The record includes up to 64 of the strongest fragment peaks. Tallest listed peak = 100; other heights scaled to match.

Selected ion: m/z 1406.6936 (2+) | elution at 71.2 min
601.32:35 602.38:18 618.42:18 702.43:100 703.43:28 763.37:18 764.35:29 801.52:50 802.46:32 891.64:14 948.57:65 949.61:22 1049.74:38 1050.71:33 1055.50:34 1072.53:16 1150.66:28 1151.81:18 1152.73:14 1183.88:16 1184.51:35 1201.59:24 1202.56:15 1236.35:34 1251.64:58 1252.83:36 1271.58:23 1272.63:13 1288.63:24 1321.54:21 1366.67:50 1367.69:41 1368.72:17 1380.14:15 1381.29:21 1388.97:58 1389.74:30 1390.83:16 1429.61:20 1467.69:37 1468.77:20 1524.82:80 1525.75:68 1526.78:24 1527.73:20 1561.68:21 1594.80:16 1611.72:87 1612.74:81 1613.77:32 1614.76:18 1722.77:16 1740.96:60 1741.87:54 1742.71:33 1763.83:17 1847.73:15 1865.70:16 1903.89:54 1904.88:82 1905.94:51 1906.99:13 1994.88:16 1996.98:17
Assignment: GNGLYLYQYESGTDTTTFVTGGIGGLK (99%)
Modifications: none
Monoisotopic mass: 2811.3603 Da
Precursor mass error: +4.4 ppm
Explained intensity: 74%
Bond coverage: 15 of 26
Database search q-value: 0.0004
Neutral mass: 2811.373 Da
Residues whose order the peaks leave open: G1-L4, Y5-L6, Y7-Q8, G21-K27
Assignments:
y7	601.32
y8	702.43
y9	801.52
y10	948.57
y11	1049.74
y12	1150.66
y13	1251.64
y14	1366.67
y15	1467.69
y16	1524.82
y17	1611.72
y18	1740.96
y19	1903.89
y23++	1236.35
b6	618.42
b9	1072.53
b10	1201.59
b11	1288.63
b14	1561.68
b16	1763.83
y17-NH3	1594.80
y18-H2O	1722.77
b7-H2O	763.37
b7-NH3	764.35
b9-NH3	1055.50
b10-NH3	1184.51
b11-NH3	1271.58
b13-NH3	1429.61
b17-NH3	1847.73
b18-NH3	1994.88
y7 M+1	602.38
y8 M+1	703.43
y9 M+1	802.46
y10 M+1	949.61
y12 M+1	1151.81
b10 M+1	1202.56
y13 M+1	1252.83
b11-NH3 M+1	1272.63
y14 M+1	1367.69
y15 M+1	1468.77
y16 M+1	1525.75
y17 M+1	1612.74
y18 M+1	1741.87

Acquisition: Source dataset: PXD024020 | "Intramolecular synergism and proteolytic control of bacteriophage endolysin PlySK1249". Species listed for the study: Streptococcus agalactiae FSL S3-026 and Streptococcus dysgalactiae subsp. equisimilis SK1249. The enzyme used for digestion was trypsin. Expect fragment mass errors of up to 0.5 m/z.